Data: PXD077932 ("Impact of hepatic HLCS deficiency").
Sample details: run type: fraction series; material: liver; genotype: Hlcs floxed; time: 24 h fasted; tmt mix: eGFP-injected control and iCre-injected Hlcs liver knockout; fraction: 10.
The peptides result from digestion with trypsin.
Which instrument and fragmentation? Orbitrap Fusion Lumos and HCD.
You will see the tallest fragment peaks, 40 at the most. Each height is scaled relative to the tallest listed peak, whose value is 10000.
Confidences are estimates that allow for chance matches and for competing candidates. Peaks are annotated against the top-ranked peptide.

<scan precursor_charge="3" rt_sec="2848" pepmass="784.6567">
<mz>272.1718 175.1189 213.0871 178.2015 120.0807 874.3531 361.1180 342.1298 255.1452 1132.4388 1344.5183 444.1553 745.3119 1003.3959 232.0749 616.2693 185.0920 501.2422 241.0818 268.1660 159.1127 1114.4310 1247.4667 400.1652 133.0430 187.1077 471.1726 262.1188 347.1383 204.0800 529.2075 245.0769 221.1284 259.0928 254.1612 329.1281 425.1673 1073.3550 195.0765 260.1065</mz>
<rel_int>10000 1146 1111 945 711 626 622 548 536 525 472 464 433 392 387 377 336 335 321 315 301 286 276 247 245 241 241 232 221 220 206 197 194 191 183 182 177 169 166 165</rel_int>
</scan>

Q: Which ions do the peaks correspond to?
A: y1 at 175.12 | y2 at 272.17 | y4 at 501.24 | y5 at 616.27 | y6 at 745.31 | y7 at 874.35 | y8 at 1003.40 | y9 at 1132.44 | y10 at 1247.47 | y11 at 1344.52 | b2 at 187.11 | y2-H2O at 254.16 | y2-NH3 at 255.15 | y9-H2O at 1114.43 | b3-H2O at 268.17 | a2 at 159.11 | int. PD-CO at 185.09 | int. C(+57.02)A-CO at 204.08 | int. PD at 213.09 | int. C(+57.02)A at 232.07 | int. EE-H2O at 241.08 | int. DE at 245.08 | int. EE at 259.09 | int. VC(+57.02) at 260.11 | int. FN at 262.12 | int. SVC(+57.02)-H2O at 329.13 | int. PDE at 342.13 | int. SVC(+57.02) at 347.14 | int. C(+57.02)AE at 361.12 | int. PDEE at 471.17 | imm. F at 120.08 | imm. C(cam) at 133.04

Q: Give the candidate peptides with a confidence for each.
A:
#1 VSVC(+57.02)AETFNPDEEEEDNDPR [confident, 99%]

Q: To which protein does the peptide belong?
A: cAMP-dependent protein kinase type II-alpha regulatory subunit (Prkar2a, P12367), residues 95 to 114.